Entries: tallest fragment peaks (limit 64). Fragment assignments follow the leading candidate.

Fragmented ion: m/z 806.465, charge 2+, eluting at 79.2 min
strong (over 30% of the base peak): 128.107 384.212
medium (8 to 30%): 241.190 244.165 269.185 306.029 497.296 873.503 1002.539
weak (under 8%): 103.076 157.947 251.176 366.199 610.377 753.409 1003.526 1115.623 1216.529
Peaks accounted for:
y2 +PK 244.165
y9 873.503
y10 +E 1002.539
y11 +L 1115.623
b2 +(+42.01)-LL 269.185
b3 +D 384.212
b4 +L 497.296
b5 +L 610.377
b2-H2O 251.176
b3-H2O 366.199
a1 128.107
a2 241.190
Top candidate: (+42.01)-LLDLLEGLTGTSLPK
Est. probability: 0.40

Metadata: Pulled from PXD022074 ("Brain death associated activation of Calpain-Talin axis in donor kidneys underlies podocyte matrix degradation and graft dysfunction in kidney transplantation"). Sample species: Homo sapiens. Sample details: run type: fraction series; material: kidney cortex biopsy, pooled; fraction: gel slice 03. For digestion, trypsin was used. Data acquired on Q Exactive HF.